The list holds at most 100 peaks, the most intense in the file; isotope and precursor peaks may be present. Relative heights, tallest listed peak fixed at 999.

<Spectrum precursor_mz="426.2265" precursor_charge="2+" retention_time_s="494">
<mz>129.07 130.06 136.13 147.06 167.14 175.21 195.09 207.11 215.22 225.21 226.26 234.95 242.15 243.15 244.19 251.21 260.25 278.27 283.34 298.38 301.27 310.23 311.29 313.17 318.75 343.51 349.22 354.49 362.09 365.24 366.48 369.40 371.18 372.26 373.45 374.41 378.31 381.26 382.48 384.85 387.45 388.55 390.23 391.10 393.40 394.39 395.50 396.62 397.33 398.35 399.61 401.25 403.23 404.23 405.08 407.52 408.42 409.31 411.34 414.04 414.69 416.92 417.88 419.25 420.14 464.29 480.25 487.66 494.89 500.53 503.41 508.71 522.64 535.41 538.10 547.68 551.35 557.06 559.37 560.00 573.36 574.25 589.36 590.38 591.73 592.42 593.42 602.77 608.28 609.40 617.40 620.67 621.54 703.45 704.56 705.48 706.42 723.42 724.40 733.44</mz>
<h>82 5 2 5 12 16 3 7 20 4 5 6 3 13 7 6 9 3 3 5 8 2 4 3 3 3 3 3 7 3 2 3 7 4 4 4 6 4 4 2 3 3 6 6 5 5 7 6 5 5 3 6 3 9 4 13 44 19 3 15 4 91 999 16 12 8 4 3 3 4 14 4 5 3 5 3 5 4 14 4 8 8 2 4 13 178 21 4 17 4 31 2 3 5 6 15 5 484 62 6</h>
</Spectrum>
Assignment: KMGAYGPK
Match confidence: high
Precursor mass error: +1.6 ppm
Explained intensity: 36%
Bond coverage: 2 of 7
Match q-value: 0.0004
Measured neutral mass: 850.438 Da
Order taken from the database: G3-K8
Fragment assignments:
ion	m/z
y6+	592.42
y7+	723.42
y1-H2O+	129.07
p-H2O++	416.92
y6+ isotope	593.42
y7+ isotope	724.40

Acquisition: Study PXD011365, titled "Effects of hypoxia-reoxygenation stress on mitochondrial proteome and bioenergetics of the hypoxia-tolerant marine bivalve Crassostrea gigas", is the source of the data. Sample from Magallana gigas. The proteins were cleaved with trypsin. The spectra were recorded with CID fragmentation. MS2 resolution: low (0.5 m/z tolerance).